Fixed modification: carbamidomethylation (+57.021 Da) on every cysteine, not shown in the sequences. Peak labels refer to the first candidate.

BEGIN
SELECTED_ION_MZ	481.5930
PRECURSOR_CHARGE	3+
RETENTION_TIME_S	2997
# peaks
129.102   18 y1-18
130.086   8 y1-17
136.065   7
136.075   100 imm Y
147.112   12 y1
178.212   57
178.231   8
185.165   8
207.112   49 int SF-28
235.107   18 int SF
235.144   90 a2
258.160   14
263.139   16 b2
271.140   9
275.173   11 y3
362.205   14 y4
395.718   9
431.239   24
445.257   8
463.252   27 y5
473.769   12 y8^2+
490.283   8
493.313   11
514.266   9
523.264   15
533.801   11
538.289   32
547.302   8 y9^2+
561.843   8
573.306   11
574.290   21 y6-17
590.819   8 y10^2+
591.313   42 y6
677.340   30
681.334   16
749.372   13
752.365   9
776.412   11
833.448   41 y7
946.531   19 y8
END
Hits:
#1 YVSFLK(+114.04)QTSGAK - 0.99
Modifications: a diglycine remnant of ubiquitin on K6 | Elemental formula: C65H103N17O20 | Calculated monoisotopic mass: 1441.7565 Da | Intensity explained: 61% | Species: Homo sapiens | Measured neutral mass: 1441.757 Da | Order not shown by the fragments: Y1-V2, G10-A11

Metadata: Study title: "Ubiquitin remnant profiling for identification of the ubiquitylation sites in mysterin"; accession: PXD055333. Source species: Homo sapiens. Sample details: strain: HEK293T; material: cells; genotype: mysterin RZ finger mutant (H4509A) overexpression; extract: K-ε-GG ubiquitin remnant peptide enrichment. Proteolysis: trypsin. Tandem mass spectra were obtained on Orbitrap Fusion Lumos by means of HCD fragmentation.